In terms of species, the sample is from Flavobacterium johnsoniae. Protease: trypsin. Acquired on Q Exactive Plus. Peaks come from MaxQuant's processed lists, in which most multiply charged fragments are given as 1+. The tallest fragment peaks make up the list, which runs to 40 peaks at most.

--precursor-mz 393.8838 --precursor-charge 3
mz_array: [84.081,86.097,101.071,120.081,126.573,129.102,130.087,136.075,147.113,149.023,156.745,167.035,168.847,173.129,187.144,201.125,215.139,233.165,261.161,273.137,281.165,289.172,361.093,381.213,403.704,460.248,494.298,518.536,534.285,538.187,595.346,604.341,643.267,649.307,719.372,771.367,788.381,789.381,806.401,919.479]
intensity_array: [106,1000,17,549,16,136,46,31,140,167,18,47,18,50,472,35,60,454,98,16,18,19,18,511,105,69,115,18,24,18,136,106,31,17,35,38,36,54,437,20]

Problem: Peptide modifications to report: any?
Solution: No, nothing to report.

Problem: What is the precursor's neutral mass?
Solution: With 1.00728 as the proton mass, (m/z − 1.00728) × 3 = 1178.630 Da.

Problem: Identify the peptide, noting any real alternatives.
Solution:
1) IFLSDNTNKK (very strong)

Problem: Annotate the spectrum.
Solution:
ion	m/z
imm K-17	84.081
imm L/I	86.097
imm F	120.081
y(1)-18	129.102
y(1)-17	130.087
y(1)	147.113
int(LS-28)	173.129
int(LS)	201.125
a(2)	233.165
b(2)	261.161
y(7)^2	403.704
y(8)^2	460.248
y(5)	604.341
y(6)	719.372
y(7)-18	788.381
y(7)-17	789.381
y(7)	806.401
y(8)	919.479

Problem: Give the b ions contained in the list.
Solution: b2.

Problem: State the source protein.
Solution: Lipoprotein (SAMN05444388_102363, A0A1M5J2U7), residues 318 to 327.

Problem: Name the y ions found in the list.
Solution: y1, y5, y6, y7 and y8.

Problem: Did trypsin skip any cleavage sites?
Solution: 1; cleavage was missed after K9.